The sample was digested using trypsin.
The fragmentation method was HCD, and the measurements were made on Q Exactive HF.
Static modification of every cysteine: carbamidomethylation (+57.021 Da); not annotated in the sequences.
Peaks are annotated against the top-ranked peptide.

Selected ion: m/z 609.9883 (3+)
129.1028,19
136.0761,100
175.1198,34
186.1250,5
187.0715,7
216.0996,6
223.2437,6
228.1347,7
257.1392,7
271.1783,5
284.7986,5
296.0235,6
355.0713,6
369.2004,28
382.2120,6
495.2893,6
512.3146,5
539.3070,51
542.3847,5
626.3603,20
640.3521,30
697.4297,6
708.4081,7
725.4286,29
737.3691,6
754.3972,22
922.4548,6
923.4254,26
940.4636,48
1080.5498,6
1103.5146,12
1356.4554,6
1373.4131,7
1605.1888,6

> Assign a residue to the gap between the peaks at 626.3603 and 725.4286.
Peak-to-peak difference 99.0683; matches valine (V), residue mass 99.0684.

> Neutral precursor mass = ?
Mass (neutral) 1826.943 Da, computed as (m/z − 1.00728) × 3.

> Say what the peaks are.
ion	m/z
y1 +R	175.12
y3 +GH	369.20
y5 +GL	539.31
y6 +T	640.35
y7 +N	754.40
y9 +GE	940.46
y10 +Y	1103.51
b3 +KAA	271.18
b5 +QL	512.31
b6 +N	626.36
b7 +V	725.43
y7-NH3	737.37
y9-H2O	922.45
y9-NH3	923.43
b4-NH3	382.21
b5-NH3	495.29
b7-NH3	708.41
int. GE	187.07
int. NT	216.10
int. LN	228.13
imm. Y	136.08

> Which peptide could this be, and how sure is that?
1. KAAQLNVYGENTGLGHR (99%)